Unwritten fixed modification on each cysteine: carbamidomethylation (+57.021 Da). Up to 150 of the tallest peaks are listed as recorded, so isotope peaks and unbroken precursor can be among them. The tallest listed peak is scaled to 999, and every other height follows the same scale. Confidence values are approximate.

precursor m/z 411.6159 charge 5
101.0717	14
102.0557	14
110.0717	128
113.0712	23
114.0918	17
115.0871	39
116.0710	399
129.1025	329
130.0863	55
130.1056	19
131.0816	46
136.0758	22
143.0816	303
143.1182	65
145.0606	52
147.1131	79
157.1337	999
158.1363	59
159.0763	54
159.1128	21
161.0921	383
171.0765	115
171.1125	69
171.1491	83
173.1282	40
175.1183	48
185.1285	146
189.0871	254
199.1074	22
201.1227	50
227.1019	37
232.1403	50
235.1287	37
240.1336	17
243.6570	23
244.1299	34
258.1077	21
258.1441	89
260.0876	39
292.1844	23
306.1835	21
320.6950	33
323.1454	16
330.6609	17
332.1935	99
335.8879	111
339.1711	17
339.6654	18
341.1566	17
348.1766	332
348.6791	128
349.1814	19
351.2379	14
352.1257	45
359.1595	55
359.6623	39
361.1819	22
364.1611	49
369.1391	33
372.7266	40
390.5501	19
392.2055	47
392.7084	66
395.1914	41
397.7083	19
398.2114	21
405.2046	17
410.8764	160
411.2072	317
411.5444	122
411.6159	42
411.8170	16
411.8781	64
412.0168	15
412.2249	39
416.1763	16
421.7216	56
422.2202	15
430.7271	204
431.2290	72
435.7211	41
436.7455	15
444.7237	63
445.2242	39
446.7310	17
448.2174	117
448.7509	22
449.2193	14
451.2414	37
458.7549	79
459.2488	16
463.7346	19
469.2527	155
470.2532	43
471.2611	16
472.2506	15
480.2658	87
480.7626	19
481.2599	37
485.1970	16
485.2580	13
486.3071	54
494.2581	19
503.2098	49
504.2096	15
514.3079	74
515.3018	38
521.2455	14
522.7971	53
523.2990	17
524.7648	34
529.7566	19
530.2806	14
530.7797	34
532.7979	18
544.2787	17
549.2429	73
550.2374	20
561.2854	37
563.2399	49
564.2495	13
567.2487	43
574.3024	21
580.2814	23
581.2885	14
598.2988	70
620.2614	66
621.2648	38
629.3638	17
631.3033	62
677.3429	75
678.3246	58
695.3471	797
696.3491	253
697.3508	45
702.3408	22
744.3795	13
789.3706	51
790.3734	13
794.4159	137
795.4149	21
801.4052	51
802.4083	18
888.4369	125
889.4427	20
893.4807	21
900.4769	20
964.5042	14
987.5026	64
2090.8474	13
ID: AISTSGDKDKSAVVPEHGQK (0.90)
Formula: C86H144N26O32; Calculated monoisotopic mass: 2053.0440 Da; Bond coverage: 9 of 19; Protein match: Testis-expressed protein 44 (TEX44, Q53QW1); Measured neutral mass: 2053.043 Da; Order not shown by the fragments: A1-I2, S3-T4, S5-A12, G18-Q19
Assigned peaks: 147.1131 y(1), 332.1935 y(3), 469.2527 y(4), 235.1287 y(4)^2+, 598.2988 y(5), 695.3471 y(6), 348.1766 y(6)^2+, 794.4159 y(7), 397.7083 y(7)^2+, 893.4807 y(8), 561.2854 y(16)^3+, 185.1285 b(2), 129.1025 y(1)-H2O, 130.0863 y(1)-NH3, 258.1441 y(2)-NH3, 451.2414 y(4)-H2O, 580.2814 y(5)-H2O, 677.3429 y(6)-H2O, 678.3246 y(6)-NH3, 339.1711 y(6)-H2O^2+, 339.6654 y(6)-NH3^2+, 157.1337 a(2), 411.6159 precursor^5+, 260.0876 int. SGD, 323.1454 int. HGQ, 364.1611 int. PEH, 416.1763 int. GDKD, 549.2429 int. PEHGQ, 101.0717 imm(Q), 102.0557 imm(E), 110.0717 imm(H), 130.1056 y(1)-H2O M+1, 158.1363 a(2) M+1, 348.6791 y(6)^2+ M+1, 349.1814 y(6)^2+ M+2, 411.8170 precursor^5+ M+1, 412.0168 precursor^5+ M+2, 470.2532 y(4) M+1, 471.2611 y(4) M+2, 581.2885 y(5)-H2O M+1, 696.3491 y(6) M+1, 697.3508 y(6) M+2, 795.4149 y(7) M+1

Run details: Biological source: Homo sapiens. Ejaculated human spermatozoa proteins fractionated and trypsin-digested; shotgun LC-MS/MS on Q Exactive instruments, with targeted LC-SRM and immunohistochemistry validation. Sample conditions: material: ejaculated spermatozoa. The proteins were cleaved with trypsin. Dissociation method: HCD.